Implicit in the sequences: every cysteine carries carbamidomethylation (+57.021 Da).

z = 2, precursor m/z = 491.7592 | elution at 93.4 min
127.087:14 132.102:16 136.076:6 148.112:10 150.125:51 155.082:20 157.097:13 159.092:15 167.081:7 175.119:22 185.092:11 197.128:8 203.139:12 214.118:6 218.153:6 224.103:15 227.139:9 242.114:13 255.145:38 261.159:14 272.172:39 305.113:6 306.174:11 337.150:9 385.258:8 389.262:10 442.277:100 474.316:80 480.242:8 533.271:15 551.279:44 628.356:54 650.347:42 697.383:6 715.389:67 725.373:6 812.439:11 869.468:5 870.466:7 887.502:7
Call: (+42.01)-AGPSWGLPR [very high, 99%]
Formula: C45H67N13O12; Theoretical neutral mass: 981.5032 Da; Precursor error: +0.6 ppm; Matched intensity: 55%; Bond coverage: 8 of 8; Source protein: Serine/threonine-protein kinase ULK3 (Ulk3, Q3U3Q1); Organism: Mus musculus; Order taken from the database: none
Fragment ions: int. GP-CO 127.087, int. GP 155.082, int. PS-CO 157.097, imm. W 159.092, int. PS-H2O 167.081, y1 175.119, int. PS 185.092, int. GPS-H2O 224.103, int. GPS 242.114, y2-NH3 255.145, y2 272.172, b4-H2O 337.150, y3 385.258, y4 442.277, y5 628.356, y6-H2O 697.383, y6 715.389, y7 812.439, y8 869.468

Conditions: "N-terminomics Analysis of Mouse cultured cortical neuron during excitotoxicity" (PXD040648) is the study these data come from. Sample species: Mus musculus. Experimental condition: strain: C57BL/6; material: primary cortical neurons (embryonic, 7 days in vitro); medium: neurobasal medium with B27; extract: N-terminal peptide enrichment (TAILS); fraction: fraction 1. The protein sample was treated with trypsin for digestion. Acquired on LTQ Orbitrap with HCD.